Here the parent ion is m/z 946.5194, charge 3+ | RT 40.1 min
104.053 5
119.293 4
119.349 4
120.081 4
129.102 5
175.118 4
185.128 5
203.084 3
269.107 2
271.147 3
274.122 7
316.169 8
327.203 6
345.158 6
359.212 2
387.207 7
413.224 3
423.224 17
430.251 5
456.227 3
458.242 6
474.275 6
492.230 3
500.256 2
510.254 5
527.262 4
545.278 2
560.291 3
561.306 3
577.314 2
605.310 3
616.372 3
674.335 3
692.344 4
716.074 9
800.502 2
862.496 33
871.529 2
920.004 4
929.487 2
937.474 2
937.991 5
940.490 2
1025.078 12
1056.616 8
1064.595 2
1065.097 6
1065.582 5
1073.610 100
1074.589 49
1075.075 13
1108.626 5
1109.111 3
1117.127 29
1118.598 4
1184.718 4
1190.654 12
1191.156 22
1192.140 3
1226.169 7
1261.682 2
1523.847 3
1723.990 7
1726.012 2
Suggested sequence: LAMAAFSPPLDPAGNTVKGQAALQSIIR (99%)
Mods: none | Calculated monoisotopic mass: 2836.5269 Da | Intensity explained: 68% | Bonds covered: 15 of 27 | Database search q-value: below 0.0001 | Protein: Glutaminase (glsA, B2UL96) | Observed mass: 2836.536 Da
Assignments:
| m/z | ion |
|---|---|
| 1073.61 | y21(2+) |
| 862.50 | y17(2+) |
| 1117.13 | y22(2+) |
| 1191.16 | y23(2+) iso1 |
| 423.22 | int(PPLD) |
| 1025.08 | y20(2+) |
| 1190.65 | y23(2+) |
| 1056.62 | y10 |
| 316.17 | b3 |
| 1723.99 | y17 |
| 274.12 | int(AMA) |
| 387.21 | b4 |
| 1226.17 | y24(2+) |
| 345.16 | int(AMAA) |
| 1065.10 | y21-NH3(2+) |
| 458.24 | b5 |
| 185.13 | b2 |
| 104.05 | imm. M |
| 430.25 | a5 |
| 1108.63 | y22-NH3(2+) |
| 1184.72 | y11 |
| 920.00 | y18(2+) |
| 692.34 | b7 |
| 120.08 | imm. F |
| 175.12 | y1 |
| 605.31 | b6 |
| 616.37 | y5 |
| 674.34 | b7-H2O |
| 203.08 | int(AM) |
| 1261.68 | y25(2+) |
| 871.53 | y8 |
| 359.21 | a4 |
| 800.50 | y7 |
| 1064.60 | y21-H2O(2+) |
| 577.31 | a6 |

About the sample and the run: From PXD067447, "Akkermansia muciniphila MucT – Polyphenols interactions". Sample from Akkermansia muciniphila ATCC BAA-835. Recorded for this sample: strain: MucT (ATCC BAA-835); material: cells; medium: basal medium; treatment: vehicle control; time: 12 h. Proteolysis: trypsin. MS/MS on Orbitrap Exploris 480, fragmentation by HCD.